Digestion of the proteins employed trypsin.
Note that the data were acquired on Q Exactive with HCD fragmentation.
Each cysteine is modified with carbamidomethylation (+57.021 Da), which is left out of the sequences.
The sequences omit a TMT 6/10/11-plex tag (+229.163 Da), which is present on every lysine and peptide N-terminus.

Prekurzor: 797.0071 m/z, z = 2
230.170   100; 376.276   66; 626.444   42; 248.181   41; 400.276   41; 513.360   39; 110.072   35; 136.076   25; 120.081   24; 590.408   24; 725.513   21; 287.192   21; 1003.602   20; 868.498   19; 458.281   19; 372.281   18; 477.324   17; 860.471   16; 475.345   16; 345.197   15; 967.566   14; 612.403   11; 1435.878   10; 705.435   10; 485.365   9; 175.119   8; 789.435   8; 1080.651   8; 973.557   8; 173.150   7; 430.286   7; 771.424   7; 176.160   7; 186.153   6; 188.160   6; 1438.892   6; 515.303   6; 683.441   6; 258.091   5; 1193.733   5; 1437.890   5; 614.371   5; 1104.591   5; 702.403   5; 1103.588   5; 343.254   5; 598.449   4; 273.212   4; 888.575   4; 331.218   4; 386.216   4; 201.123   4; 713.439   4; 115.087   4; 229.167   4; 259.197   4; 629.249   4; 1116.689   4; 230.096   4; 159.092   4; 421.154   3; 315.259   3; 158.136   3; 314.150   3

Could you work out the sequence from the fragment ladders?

Precursor record: m/z 797.0071 | charge 2+ | neutral mass 1592.000 Da.

We read the y series from the C-terminus, starting from water plus a proton (19.018):
y1 376.276: +357.258 = K(+229.16)
y2 477.324: +101.048 = T
y3 590.408: +113.084 = L/I
y4 705.435: +115.027 = D
y5 868.498: +163.063 = Y
y6 967.566: +99.068 = V
y7 1080.651: +113.085 = L/I
y8 1193.733: +113.082 = L/I
From the final y ion to the whole peptide (MH+): 399.27 = a gap consistent with A + V, or G + L/I, after taking off the terminal +229.16

Reading the b ions from the N-terminus, with a proton (1.007) as the start:
b1 287.192: +286.185 = G with the terminal +229.16
b2 400.276: +113.084 = L/I
b3 513.360: +113.084 = L/I
b4 626.444: +113.084 = L/I
b5 725.513: +99.069 = V
b6 888.575: +163.062 = Y
b7 1003.602: +115.027 = D
b8 1116.689: +113.087 = L/I
What remains between the final b ion and the whole peptide (MH+, less water)? 458.31 = a gap consistent with K(+229.16) + T

It matches GIILVYDITK, which is 1591.995 Da by calculation. The masses do not tell L from I, so that choice is not read from the ladders.

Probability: 99%
Fragment assignments:
y1 +K 376.276
y2 +T 477.324
y3 +I 590.408
y4 +D 705.435
y5 +Y 868.498
y6 +V 967.566
y7 +L 1080.651
y8 +I 1193.733
b1 +G 287.192
b2 +I 400.276
b3 +I 513.360
b4 +L 626.444
b5 +V 725.513
b6 +Y 888.575
b7 +D 1003.602
b8 +I 1116.689
a1 259.197
a2 372.281
a3 485.365
a4 598.449
immonium Y 136.076
whole tag 230.170